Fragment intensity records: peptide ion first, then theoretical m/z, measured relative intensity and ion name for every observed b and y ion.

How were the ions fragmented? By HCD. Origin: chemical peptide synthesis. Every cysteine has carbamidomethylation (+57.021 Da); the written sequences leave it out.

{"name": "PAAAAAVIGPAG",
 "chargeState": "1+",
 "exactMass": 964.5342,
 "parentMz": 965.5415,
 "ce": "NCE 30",
 "peaks": [[169.097, 3, "b2"], [240.134, 15, "b3"], [244.129, 7, "y3"], [301.151, 8, "y4"], [311.171, 25, "b4"], [382.208, 33, "b5"], [414.235, 5, "y5"], [453.246, 100, "b6"], [513.303, 2, "y6"], [552.314, 75, "b7"], [584.340, 1, "y7"], [665.398, 16, "b8"], [722.420, 6, "b9"]]}

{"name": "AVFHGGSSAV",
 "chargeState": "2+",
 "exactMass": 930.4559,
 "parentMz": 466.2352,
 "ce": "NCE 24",
 "peaks": [[118.086, 100, "y1"], [171.113, 11, "b2"], [189.123, 30, "y2"], [276.155, 2, "y3"], [372.177, 8, "b8++"], [407.696, 13, "b9++"], [455.240, 6, "b4"], [477.230, 1, "y6"], [512.262, 3, "b5"], [569.283, 4, "b6"], [614.289, 2, "y7"], [656.315, 10, "b7"], [743.347, 35, "b8"], [761.358, 19, "y8"], [814.384, 80, "b9"]]}

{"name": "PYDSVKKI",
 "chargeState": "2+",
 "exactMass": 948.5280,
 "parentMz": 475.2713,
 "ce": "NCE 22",
 "peaks": [[132.102, 10, "y1"], [260.197, 38, "y2"], [261.123, 45, "b2"], [376.150, 27, "b3"], [388.292, 15, "y3"], [409.724, 100, "b7++"], [562.251, 14, "b5"], [574.392, 17, "y5"], [689.419, 76, "y6"], [818.441, 10, "b7"], [852.483, 55, "y7"]]}

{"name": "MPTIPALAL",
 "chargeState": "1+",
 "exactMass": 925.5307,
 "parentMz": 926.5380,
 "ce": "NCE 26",
 "peaks": [[229.101, 3, "b2"], [316.223, 3, "y3"], [330.148, 9, "b3"], [443.232, 20, "b4"], [484.313, 100, "y5"], [597.397, 7, "y6"], [611.322, 11, "b6"], [724.406, 20, "b7"], [795.443, 21, "b8"]]}

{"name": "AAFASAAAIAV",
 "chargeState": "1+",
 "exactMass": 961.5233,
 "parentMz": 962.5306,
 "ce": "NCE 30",
 "peaks": [[189.123, 2, "y2"], [290.150, 27, "b3"], [302.207, 2, "y3"], [361.187, 29, "b4"], [448.219, 24, "b5"], [519.256, 57, "b6"], [590.293, 100, "b7"], [661.330, 77, "b8"], [774.414, 13, "b9"], [845.452, 2, "b10"]]}

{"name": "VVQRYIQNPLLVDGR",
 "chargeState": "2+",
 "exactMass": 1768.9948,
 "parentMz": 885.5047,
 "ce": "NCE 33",
 "peaks": [[175.119, 7, "y1"], [232.140, 100, "y2"], [483.304, 7, "b4"], [501.280, 7, "b8++"], [769.457, 13, "y7"], [1001.553, 20, "b8"], [1011.558, 7, "y9"], [1287.706, 13, "y11"], [1538.869, 60, "b13"]]}

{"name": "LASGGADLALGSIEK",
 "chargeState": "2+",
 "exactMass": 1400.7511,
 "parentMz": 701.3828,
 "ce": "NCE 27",
 "peaks": [[147.113, 19, "y1"], [185.128, 79, "b2"], [272.160, 23, "b3"], [276.155, 27, "y2"], [329.182, 7, "b4"], [386.203, 8, "b5"], [389.239, 17, "y3"], [457.241, 10, "b6"], [476.271, 21, "y4"], [533.293, 90, "y5"], [537.295, 1, "y11++"], [565.806, 5, "y12++"], [572.267, 25, "b7"], [609.322, 47, "y13++"], [644.841, 14, "y14++"], [646.377, 69, "y6"], [685.352, 19, "b8"], [717.414, 76, "y7"], [756.389, 15, "b9"], [830.498, 36, "y8"], [869.473, 7, "b10"], [926.494, 3, "b11"], [945.525, 62, "y9"], [1013.526, 3, "b12"], [1016.562, 26, "y10"], [1073.584, 33, "y11"], [1126.610, 2, "b13"], [1130.605, 45, "y12"], [1217.637, 100, "y13"], [1255.653, 3, "b14"], [1288.674, 17, "y14"]]}

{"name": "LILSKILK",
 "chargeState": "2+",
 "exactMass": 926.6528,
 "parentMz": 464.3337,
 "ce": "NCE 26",
 "peaks": [[147.113, 4, "y1"], [227.175, 27, "b2"], [260.197, 2, "y2"], [340.259, 2, "b3"], [351.250, 9, "y6++"], [373.281, 3, "y3"], [407.792, 11, "y7++"], [501.376, 2, "y4"], [555.386, 6, "b5"], [588.408, 17, "y5"], [668.471, 3, "b6"], [701.492, 100, "y6"], [781.555, 2, "b7"], [814.576, 9, "y7"]]}

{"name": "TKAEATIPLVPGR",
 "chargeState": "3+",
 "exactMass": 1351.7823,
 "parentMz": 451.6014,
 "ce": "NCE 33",
 "peaks": [[165.100, 6, "y3++"], [175.119, 16, "y1"], [230.150, 7, "b2"], [232.140, 3, "y2"], [301.187, 2, "b3"], [301.661, 2, "b6++"], [319.703, 51, "y6++"], [329.193, 89, "y3"], [428.262, 59, "y4"], [430.230, 4, "b4"], [501.267, 7, "b5"], [541.346, 42, "y5"], [602.314, 26, "b6"], [638.398, 100, "y6"], [715.398, 18, "b7"], [925.535, 3, "b9"]]}

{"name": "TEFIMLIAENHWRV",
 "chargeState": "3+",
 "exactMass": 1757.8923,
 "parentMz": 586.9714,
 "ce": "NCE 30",
 "peaks": [[118.086, 5, "y1"], [231.098, 100, "b2"], [274.187, 9, "y2"], [378.166, 27, "b3"], [456.228, 11, "y7++"], [460.267, 18, "y3"], [491.250, 5, "b4"], [512.770, 21, "y8++"], [569.312, 26, "y9++"], [597.326, 8, "y4"], [634.832, 73, "y10++"], [691.374, 28, "y11++"], [711.369, 13, "y5"], [764.908, 40, "y12++"], [829.430, 9, "y13++"], [840.411, 19, "y6"], [911.448, 58, "y7"], [1024.532, 32, "y8"], [1137.616, 14, "y9"], [1268.657, 12, "y10"]]}

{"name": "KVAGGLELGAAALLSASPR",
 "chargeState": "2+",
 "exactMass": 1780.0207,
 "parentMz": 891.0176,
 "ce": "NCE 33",
 "peaks": [[175.119, 10, "y1"], [228.171, 6, "b2"], [272.172, 9, "y2"], [299.208, 9, "b3"], [356.229, 4, "b4"], [359.204, 7, "y3"], [413.251, 7, "b5"], [430.241, 5, "y4"], [517.273, 15, "y5"], [526.335, 16, "b6"], [630.357, 14, "y6"], [655.377, 14, "b7"], [743.441, 9, "y7"], [768.461, 13, "b8"], [814.478, 25, "y8"], [885.515, 30, "y9"], [896.520, 6, "b10"], [956.552, 19, "y10"], [967.557, 7, "b11"], [1013.574, 100, "y11"], [1126.658, 66, "y12"], [1255.700, 60, "y13"], [1264.762, 4, "b14"], [1368.785, 17, "y14"], [1425.806, 17, "y15"], [1482.828, 41, "y16"], [1553.865, 66, "y17"], [1652.933, 15, "y18"]]}

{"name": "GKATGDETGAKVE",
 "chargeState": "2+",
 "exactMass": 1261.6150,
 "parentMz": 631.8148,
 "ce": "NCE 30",
 "peaks": [[148.060, 11, "y1"], [186.124, 97, "b2"], [247.129, 40, "y2"], [257.161, 38, "b3"], [358.208, 26, "b4"], [375.224, 24, "y3"], [503.282, 12, "y5"], [508.754, 28, "b11++"], [530.257, 21, "b6"], [558.288, 100, "b12++"], [603.304, 13, "y12++"], [604.330, 17, "y6"], [659.299, 13, "b7"], [733.373, 15, "y7"], [760.347, 17, "b8"], [817.369, 10, "b9"], [888.406, 75, "b10"], [905.421, 43, "y9"], [1006.469, 67, "y10"], [1016.501, 45, "b11"], [1077.506, 78, "y11"]]}

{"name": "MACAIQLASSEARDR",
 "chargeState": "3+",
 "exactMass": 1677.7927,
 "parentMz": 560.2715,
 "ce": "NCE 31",
 "peaks": [[175.119, 8, "y1"], [203.085, 11, "b2"], [290.146, 1, "y2"], [363.116, 10, "b3"], [410.699, 2, "y7++"], [434.153, 5, "b4"], [446.218, 8, "y8++"], [502.760, 12, "y9++"], [517.284, 2, "y4"], [566.789, 37, "y10++"], [623.331, 47, "y11++"], [658.849, 53, "y12++"], [738.865, 100, "y13++"], [774.383, 53, "y14++"], [820.391, 1, "y7"], [891.428, 1, "y8"]]}